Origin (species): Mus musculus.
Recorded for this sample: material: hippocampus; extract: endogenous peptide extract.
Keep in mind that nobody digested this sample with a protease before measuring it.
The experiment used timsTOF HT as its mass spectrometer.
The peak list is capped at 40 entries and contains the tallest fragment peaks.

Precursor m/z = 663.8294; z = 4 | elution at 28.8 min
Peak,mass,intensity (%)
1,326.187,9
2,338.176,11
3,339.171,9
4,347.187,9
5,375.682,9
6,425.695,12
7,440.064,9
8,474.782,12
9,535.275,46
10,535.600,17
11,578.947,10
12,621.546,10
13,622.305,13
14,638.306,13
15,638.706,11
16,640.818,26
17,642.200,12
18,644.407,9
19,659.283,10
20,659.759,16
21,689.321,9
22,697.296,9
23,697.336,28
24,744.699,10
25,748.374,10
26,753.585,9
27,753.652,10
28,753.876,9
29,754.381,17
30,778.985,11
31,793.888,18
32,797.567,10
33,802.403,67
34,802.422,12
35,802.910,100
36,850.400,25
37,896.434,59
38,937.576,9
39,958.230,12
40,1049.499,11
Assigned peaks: y2 = 338.176; y4 = 638.306; y6 = 850.400; y6^2 = 425.695; y11^2 = 697.336; y12^2 = 753.876; y13^2 = 802.403; y13^3 = 535.275; y14^3 = 578.947; y15^2 = 896.434; b6 = 748.374; b9 = 1049.499; y13-NH3^2 = 793.888; y13^2+i = 802.910
Top candidate: EKQAQYLGMPINGPFKPDHYRY
Match confidence: strong
PTMs: none; Formula: C122H178N32O33S; Calculated monoisotopic mass: 2651.2955 Da; Backbone bonds with an ion: 9 of 21; Precursor neutral mass: 2651.288 Da